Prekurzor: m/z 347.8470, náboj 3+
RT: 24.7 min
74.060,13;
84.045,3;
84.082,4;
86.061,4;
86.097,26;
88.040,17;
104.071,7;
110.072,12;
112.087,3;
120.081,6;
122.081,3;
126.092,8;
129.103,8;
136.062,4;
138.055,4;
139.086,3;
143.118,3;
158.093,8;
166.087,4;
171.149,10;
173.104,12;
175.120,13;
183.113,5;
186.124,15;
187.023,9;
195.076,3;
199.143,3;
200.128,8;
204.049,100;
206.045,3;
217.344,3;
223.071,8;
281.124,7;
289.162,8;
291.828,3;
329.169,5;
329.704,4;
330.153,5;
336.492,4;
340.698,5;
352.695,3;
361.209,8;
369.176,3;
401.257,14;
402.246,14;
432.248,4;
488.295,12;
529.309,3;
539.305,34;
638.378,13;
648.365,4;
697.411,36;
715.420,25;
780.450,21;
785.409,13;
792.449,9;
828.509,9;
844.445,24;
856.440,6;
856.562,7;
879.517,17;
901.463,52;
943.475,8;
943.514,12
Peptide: NAAM[Oxidation]VHINR
ID confidence: very strong
PTMs: oxidation on M4 | Formula: C42H72N16O13S | Calculated mass: 1040.5185 Da | Precursor mass error: +0.6 ppm | Share of listed intensity explained: 22% | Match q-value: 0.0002 | Protein match: Reticulon-3 (RTN3, O95197) | Position in protein: 932-940 | Organism: Homo sapiens | Precursor neutral mass: 1040.519 Da
Peak annotations:
m/z 539.305: y4
m/z 86.097: immonium L/I
m/z 402.246: y3
m/z 175.120: y1
m/z 638.378: y5
m/z 785.409: y6
m/z 110.072: immonium H
m/z 792.449: y7-CH4SO
m/z 158.093: a2
m/z 289.162: y2
m/z 856.440: y7
m/z 112.087: immonium R-NH3

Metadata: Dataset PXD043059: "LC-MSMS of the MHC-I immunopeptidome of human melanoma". The sample derives from Homo sapiens. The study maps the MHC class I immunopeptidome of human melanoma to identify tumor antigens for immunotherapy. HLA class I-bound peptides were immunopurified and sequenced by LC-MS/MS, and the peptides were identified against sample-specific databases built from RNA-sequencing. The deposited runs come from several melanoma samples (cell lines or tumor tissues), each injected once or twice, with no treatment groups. The sample: extract: MHC class I immunoprecipitated peptides. No enzymatic digestion preceded the measurement of these peptides. The instrument was orbitrap.